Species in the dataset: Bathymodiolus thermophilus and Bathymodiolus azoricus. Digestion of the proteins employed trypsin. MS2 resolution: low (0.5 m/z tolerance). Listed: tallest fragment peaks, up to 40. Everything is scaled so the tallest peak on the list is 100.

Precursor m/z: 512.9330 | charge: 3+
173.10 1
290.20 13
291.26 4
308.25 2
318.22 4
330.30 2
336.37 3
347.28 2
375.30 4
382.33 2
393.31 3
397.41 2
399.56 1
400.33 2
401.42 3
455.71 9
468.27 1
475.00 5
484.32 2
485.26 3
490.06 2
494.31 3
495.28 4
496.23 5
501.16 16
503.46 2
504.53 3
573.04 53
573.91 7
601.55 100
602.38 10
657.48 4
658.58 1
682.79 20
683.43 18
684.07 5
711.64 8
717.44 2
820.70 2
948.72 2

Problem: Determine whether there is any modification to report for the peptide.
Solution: None to report.

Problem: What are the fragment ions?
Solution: 318.22 b3-18, 336.37 b3, 375.30 b4-18, 393.31 b4, 455.71 y12^3+, 573.04 y10^2+, 601.55 y11^2+, 657.48 y5, 658.58 y5 isotope, 682.79 y12^2+, 711.64 y13^2+, 717.44 b8, 948.72 y8

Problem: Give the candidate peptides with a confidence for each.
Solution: DGYGPVGAYFLHLK
Reliability: high, 99%

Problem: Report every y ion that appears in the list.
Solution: y5, y8, y10, y11, y12 and y13.

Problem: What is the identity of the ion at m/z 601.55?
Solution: m/z: 601.55 | Ion: y11^2+ | Description: the last 11 residues (GPVGAYFLHLK), charge 2+

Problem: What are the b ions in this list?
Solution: b3, b4 and b8.

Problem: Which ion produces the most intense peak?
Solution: m/z 601.55 is y11^2+: the last 11 residues (GPVGAYFLHLK), charge 2+.